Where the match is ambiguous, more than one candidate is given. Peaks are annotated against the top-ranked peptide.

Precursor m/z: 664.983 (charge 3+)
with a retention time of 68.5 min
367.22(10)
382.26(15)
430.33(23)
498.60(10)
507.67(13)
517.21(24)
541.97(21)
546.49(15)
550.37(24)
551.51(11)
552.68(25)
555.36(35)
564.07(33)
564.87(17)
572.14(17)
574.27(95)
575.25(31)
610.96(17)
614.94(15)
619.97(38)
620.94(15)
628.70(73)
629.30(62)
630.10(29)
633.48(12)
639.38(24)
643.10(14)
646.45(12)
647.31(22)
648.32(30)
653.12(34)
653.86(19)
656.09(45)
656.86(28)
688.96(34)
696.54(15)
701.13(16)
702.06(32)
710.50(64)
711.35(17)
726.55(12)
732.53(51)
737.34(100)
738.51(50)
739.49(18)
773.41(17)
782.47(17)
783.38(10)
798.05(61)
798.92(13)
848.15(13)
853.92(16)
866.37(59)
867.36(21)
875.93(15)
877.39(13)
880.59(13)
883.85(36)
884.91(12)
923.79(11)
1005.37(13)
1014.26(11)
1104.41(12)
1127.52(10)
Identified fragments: 430.33 (y_4), 517.21 (y_5 +S), 574.27 (y_6 +G), 737.34 (y_7 +Y), 866.37 (y_8 +E), 883.85 (y_16^2), 1014.26 (b_9), 507.67 (b_9^2), 1127.52 (b_10 +L), 564.07 (b_10^2), 628.70 (b_11^2 +E), 710.50 (b_12^2 +Y), 782.47 (b_14^2 +GS), 880.59 (b_16^2 +PV), 923.79 (b_17^2 +S), 555.36 (b_10-H2O^2), 619.97 (b_11-H2O^2), 773.41 (b_14-H2O^2), 701.13 (y_13^2 or b_12-H2O^2), 575.25 (y_6+i), 738.51 (y_7+i), 867.36 (y_8+i)
Leading candidate: LNLDHSSC(cam)SLEYGSPVSK - 99%
Molecular formula: C84H133N23O31S
Intensity explained: 47%
From protein: Vacuolar protein sorting-associated protein 35 (A0A8W8JX11)
Position in protein: 386-403
Residues whose order the peaks leave open: L1-N2, L3-S9, P15-V16

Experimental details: Sample origin: Magallana gigas. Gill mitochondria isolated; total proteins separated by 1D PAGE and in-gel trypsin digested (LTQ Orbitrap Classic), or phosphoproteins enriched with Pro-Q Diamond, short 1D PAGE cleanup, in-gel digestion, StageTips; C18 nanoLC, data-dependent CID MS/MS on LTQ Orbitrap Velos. Conditions of this sample: material: gill mitochondria; extract: phosphoprotein-enriched mitochondrial proteins. Protease used: trypsin. The method of fragmentation was CID. Fragment m/z values are accurate only to about 0.5.